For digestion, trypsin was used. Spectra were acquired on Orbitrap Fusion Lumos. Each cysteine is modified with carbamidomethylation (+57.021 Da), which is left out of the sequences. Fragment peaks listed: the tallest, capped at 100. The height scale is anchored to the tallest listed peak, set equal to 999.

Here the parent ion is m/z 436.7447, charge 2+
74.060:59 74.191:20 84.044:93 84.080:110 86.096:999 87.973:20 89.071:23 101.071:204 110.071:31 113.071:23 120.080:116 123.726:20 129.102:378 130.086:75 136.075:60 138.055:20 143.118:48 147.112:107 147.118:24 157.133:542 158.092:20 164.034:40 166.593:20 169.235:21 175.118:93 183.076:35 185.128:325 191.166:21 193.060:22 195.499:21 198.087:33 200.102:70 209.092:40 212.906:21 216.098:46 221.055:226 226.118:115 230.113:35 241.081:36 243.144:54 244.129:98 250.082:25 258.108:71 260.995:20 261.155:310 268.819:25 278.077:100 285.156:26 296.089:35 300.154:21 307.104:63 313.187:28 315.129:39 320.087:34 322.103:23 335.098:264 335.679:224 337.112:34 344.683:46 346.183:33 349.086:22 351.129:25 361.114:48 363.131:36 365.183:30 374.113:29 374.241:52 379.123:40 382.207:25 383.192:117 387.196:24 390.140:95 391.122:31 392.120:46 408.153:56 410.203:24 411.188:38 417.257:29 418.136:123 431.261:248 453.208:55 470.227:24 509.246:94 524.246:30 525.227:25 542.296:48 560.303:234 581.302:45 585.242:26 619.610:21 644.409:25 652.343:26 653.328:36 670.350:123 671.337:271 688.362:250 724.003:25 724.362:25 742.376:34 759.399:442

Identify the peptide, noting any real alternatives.
LAQEGINK
Confidence in the match: very high

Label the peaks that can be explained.
84.044 [immonium E-H2O], 84.080 [immonium K-NH3], 86.096 [immonium L/I], 101.071 [immonium Q], 129.102 [y1-H2O], 130.086 [y1-NH3], 147.112 [y1], 157.133 [a2], 185.128 [b2], 200.102 [internal AQ], 230.113 [internal QE-CO], 243.144 [y2-H2O], 244.129 [y2-NH3], 258.108 [internal QE], 261.155 [y2], 285.156 [internal GIN], 300.154 [internal EGI], 313.187 [b3], 315.129 [internal QEG], 335.679 [y6-H2O^2+], 344.683 [y6^2+], 374.241 [y3], 431.261 [y4], 542.296 [y5-H2O], 560.303 [y5], 670.350 [y6-H2O], 671.337 [y6-NH3], 688.362 [y6], 742.376 [y7-NH3], 759.399 [y7]

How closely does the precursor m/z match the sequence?
The calculated m/z is 436.7454, so the error is -1.7 ppm.

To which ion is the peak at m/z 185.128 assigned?
Peak at m/z 185.128, assigned b2: the first 2 residues (LA), charge 1+.

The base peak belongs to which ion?
The signal at m/z 86.096 is annotated immonium L/I: the immonium ion of leucine or isoleucine.